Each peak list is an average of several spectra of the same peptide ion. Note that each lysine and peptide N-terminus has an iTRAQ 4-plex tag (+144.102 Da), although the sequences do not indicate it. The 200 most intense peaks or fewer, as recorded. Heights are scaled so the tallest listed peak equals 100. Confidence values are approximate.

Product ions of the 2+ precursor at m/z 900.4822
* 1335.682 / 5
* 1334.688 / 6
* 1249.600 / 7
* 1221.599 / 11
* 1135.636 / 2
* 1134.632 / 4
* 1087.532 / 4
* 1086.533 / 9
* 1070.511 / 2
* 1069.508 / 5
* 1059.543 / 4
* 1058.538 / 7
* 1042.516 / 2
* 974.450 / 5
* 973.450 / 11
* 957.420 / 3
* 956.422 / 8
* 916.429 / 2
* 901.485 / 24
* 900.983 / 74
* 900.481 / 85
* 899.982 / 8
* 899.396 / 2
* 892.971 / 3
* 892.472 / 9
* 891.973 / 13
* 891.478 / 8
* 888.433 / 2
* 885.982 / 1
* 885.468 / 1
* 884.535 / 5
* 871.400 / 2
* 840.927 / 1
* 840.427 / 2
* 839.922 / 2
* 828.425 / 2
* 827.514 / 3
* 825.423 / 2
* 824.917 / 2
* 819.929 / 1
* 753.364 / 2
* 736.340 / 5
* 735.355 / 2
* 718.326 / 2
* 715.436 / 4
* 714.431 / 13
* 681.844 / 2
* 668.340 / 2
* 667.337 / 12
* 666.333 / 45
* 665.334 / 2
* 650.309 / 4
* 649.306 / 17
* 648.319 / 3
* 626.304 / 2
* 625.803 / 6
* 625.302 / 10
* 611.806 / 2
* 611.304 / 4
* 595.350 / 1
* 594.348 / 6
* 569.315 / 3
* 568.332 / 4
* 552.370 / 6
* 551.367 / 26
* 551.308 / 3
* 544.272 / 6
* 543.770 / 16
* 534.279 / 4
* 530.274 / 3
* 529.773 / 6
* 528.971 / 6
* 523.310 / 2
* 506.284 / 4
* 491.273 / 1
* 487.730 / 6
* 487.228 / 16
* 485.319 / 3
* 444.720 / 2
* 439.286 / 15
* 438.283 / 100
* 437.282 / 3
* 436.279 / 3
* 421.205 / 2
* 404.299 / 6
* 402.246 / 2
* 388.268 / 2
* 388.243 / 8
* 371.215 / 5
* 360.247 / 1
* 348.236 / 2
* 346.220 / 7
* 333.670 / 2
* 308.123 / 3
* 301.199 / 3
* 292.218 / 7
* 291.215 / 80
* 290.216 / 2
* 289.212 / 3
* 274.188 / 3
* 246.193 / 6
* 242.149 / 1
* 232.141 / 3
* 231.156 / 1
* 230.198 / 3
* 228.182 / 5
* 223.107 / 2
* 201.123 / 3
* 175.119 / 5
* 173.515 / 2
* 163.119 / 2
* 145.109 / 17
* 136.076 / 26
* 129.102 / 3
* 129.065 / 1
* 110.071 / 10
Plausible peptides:
1) SRYDSYGLYIFK [99%]
PTMs: only the fixed ones | Elemental formula: C80[13C]6H126N18[15N]2O22 | Calculated monoisotopic mass: 1798.9498 Da | Matched intensity: 82% | Stretches of unproven order: none
Ions assigned:
438.283: y(2)
900.481: prec²⁺
291.215: y(1)
900.983: prec²⁺+i
666.333: b(4)
551.367: y(3)
136.076: immonium Y
901.485: prec²⁺+2i
649.306: b(4)-NH3
145.109: whole tag
543.770: b(8)²⁺
487.228: b(7)²⁺
439.286: y(2)+i
714.431: y(4)
891.973: prec-NH3²⁺
667.337: b(4)+i
973.450: b(7)
1221.599: a(9)
625.302: b(9)²⁺
892.472: prec-NH3²⁺+i
1086.533: b(8)
891.478: prec-H2O²⁺
956.422: b(7)-NH3
388.243: b(2)
292.218: y(1)+i
1058.538: a(8)
1249.600: b(9)
544.272: b(8)²⁺+i
552.370: y(3)+i
625.803: b(9)²⁺+i
487.730: b(7)²⁺+i
1069.508: b(8)-NH3
371.215: b(2)-NH3
884.535: y(6)
736.340: b(5)-NH3
974.450: b(7)+i
1087.532: b(8)+i
650.309: b(4)-NH3+i
715.436: y(4)+i
1059.543: a(8)+i
1134.632: y(8)
534.279: b(3)-NH3
648.319: b(4)-H2O
551.308: b(3)
232.141: b(1)
957.420: b(7)-NH3+i
892.971: prec-NH3²⁺+2i
274.188: y(1)-NH3
308.123: internal SYG
827.514: y(5)
888.433: a(6)
1070.511: b(8)-NH3+i
735.355: b(5)-H2O
1135.636: y(8)+i
523.310: a(3)
916.429: b(6)
753.364: b(5)
668.340: b(4)+2i
681.844: b(10)²⁺
421.205: internal SYGL
626.304: b(9)²⁺+2i
360.247: a(2)

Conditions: Origin (species): Plasmodium falciparum. Precursor fragmentation: HCD.